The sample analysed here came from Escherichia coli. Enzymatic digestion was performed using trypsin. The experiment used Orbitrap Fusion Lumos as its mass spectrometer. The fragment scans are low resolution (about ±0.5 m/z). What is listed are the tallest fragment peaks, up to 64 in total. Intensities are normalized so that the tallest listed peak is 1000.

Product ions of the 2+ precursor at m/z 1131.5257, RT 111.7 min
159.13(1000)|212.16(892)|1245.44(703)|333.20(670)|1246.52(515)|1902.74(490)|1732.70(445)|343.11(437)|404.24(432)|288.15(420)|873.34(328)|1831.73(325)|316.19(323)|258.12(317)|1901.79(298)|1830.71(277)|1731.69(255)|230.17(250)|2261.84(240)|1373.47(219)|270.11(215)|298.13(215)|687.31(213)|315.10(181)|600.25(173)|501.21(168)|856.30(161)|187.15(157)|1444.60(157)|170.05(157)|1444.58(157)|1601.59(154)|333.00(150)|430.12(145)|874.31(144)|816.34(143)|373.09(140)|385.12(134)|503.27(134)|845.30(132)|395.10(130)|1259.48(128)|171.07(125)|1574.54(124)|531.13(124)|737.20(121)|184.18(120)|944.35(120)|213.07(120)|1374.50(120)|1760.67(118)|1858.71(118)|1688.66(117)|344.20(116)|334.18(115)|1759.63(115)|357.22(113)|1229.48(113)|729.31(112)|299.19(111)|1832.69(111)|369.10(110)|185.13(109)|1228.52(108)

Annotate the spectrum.
333.20 -> y(2) +WK, 404.24 -> y(3) +A, 503.27 -> y(4) +V, 1731.69 -> y(14), 212.16 -> b(2) +PN, 343.11 -> b(3) +M, 430.12 -> b(4) +S, 531.13 -> b(5) +T, 873.34 -> b(7) +WR, 1245.44 -> b(10) +PC(+57.02)D, 1373.47 -> b(11) +Q, 687.31 -> b(11)^2, 1601.59 -> b(13) +VE, 1688.66 -> b(14) +S, 1759.63 -> b(15) +A, 1858.71 -> b(16) +V, 316.19 -> y(2)-17, 1902.74 -> y(16)-17, 856.30 -> b(7)-17, 1228.52 -> b(10)-17, 184.18 -> a(2), 845.30 -> a(7), 1444.60 -> a(12), 1830.71 -> a(16), 315.10 -> a(3) or y(2)-18, 1901.79 -> y(16)-18 or a(17), 159.13 -> immonium W, 874.31 -> b(7) 13C, 1246.52 -> b(10) 13C, 1374.50 -> b(11) 13C, 1760.67 -> b(15) 13C

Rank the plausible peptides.
PNMSTWRPC(+57.02)DQVESAVAWK
Estimated confidence: secure
Close rivals: none in contention

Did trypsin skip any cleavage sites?
No.